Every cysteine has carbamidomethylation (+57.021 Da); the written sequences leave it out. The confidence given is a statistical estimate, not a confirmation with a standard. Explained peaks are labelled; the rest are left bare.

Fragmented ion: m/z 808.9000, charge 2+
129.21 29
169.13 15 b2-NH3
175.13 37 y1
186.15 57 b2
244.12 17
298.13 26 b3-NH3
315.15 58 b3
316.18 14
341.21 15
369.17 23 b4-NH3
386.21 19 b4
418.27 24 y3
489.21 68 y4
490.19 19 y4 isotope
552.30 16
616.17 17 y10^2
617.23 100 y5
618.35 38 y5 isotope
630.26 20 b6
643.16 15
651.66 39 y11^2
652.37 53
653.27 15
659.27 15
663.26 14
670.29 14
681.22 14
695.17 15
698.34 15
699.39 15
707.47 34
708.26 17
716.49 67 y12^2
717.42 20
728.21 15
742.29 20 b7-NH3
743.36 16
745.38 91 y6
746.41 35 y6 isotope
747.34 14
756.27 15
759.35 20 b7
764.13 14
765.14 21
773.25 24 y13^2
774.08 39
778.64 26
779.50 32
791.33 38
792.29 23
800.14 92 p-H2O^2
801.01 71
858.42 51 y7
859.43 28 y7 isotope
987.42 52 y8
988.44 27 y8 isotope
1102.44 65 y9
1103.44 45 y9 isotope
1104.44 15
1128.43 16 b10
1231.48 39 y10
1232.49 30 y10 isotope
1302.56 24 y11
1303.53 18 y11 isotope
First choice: ANEAEDELKKANER
Estimated confidence: 0.99
Runners-up: none in contention
PTMs: none | Calculated monoisotopic mass: 1615.7802 Da | Backbone bonds with an ion: 12 of 13 | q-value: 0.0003 | From protein: Tropomyosin (A0A913Y901) | Taxon: Exaiptasia diaphana | Neutral mass: 1615.785 Da | Residues the ladder does not order: N12-E13

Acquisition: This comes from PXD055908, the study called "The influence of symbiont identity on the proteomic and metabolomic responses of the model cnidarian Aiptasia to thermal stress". This sample is of Exaiptasia diaphana origin. Sample details: material: host tissue fraction (symbionts removed). The digest was prepared with trypsin. Instrument and fragmentation method: Orbitrap Fusion Lumos, HCD. Fragment m/z values are accurate only to about 0.5.